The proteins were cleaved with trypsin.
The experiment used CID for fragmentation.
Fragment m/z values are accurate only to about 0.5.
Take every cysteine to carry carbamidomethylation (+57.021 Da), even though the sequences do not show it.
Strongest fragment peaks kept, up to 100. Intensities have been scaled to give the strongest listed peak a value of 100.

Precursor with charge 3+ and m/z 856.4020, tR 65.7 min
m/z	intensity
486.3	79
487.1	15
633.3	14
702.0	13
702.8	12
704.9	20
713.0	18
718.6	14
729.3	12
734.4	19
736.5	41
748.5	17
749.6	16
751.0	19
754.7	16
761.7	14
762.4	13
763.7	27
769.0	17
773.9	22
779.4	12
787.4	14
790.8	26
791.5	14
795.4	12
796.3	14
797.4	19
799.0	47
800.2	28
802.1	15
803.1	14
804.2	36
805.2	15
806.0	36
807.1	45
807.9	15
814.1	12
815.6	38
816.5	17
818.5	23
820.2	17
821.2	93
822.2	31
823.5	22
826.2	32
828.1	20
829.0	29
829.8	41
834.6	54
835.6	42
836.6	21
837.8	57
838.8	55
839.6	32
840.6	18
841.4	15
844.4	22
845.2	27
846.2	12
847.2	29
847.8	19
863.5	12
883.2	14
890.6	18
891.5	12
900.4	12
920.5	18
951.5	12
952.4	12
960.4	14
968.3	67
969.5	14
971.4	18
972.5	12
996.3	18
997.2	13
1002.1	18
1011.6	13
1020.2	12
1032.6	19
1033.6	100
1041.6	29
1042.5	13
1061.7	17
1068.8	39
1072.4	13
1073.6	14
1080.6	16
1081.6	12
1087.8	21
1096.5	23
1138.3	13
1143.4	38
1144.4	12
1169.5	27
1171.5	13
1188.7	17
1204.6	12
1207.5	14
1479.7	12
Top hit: AGDSTPEELATATQVQGDYM(+15.99)PITR - 0.99
Mods: oxidation on M20
Calculated mass: 2566.1857 Da
Matched intensity: 26%
Cleavages seen: 12 of 23
Measured neutral mass: 2566.184 Da
Marked peaks: 486.3 -> y4, 968.3 -> y8, 834.6 -> y15++, 799.0 -> y14++, 736.5 -> b15++, 1068.8 -> y19++, 1143.4 -> b12, 829.0 -> b17++, 1041.6 -> b20++, 1096.5 -> y9, 713.0 -> y12++, 971.4 -> b10, 748.5 -> y13++, 487.1 -> y4 isotope, 633.3 -> y5, 969.5 -> y8 isotope, 796.3 -> y6, 1072.4 -> b11, 1020.2 -> y18++, 1144.4 -> b12 isotope, 972.5 -> b10 isotope, 900.4 -> b9